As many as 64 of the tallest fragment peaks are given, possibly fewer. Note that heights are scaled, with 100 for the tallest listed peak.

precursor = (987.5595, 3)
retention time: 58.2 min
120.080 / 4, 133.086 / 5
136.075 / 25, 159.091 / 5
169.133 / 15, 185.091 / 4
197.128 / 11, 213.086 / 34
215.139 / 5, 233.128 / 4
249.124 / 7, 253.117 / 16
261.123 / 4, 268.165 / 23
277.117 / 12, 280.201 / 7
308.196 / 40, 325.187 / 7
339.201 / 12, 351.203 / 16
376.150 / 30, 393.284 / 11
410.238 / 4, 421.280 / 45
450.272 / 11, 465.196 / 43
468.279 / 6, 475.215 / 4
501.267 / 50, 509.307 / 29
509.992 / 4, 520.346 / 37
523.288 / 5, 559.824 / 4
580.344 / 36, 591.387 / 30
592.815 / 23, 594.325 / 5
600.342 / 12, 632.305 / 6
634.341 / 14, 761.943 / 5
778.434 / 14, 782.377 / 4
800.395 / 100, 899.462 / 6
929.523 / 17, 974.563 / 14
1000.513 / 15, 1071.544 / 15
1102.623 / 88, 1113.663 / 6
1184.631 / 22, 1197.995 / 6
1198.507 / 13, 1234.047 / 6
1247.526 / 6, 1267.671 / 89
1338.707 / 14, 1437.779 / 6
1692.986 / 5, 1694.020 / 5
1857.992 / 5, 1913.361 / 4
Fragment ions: {"y4+": 501.267, "y5+ +M": 632.305, "y7+ +PA": 800.395, "y8+ +V": 899.462, "y9+ +T": 1000.513, "y10+ +A": 1071.544, "y12+ +PV": 1267.671, "y12++": 634.341, "y13+ +A": 1338.707, "y14+ +V": 1437.779, "y18++": 929.523, "b4+": 339.201, "b5+ +A": 410.238, "b6+ +V": 509.307, "b7+ +A": 580.344, "b9+ +PT": 778.434, "b11+ +PV": 974.563, "b12+ +Q": 1102.623, "b18+": 1692.986, "y7-H2O+": 782.377, "int PV-CO": 169.133, "int PV": 197.128, "int PAV": 268.165, "int PPI": 308.196, "int PVQ": 325.187, "int PPII": 421.280, "int PVATV": 468.279, "int PPIIV": 520.346, "int PTPVQ": 523.288, "int PPIIVA": 591.387}
Suggested sequence: APAVAVAPTPVQPPIIVAPVATVPAMPQEK as its M+1 isotope
Match confidence: probable
Calculated mass: 2958.6616 Da; Bond coverage: 16 of 29; Source protein: Ribosome-binding protein 1 (RRBP1, Q9P2E9); Residues: 102-131; Precursor neutral mass: 2959.657 Da (M+1 peak); Order taken from the database: A1-V4, P8-T9, P10-V11, P13-I16, P19-V20, P24-A25, P27-K30

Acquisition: Taxonomy: Homo sapiens. Digestion was done with trypsin. Precursors were fragmented using HCD.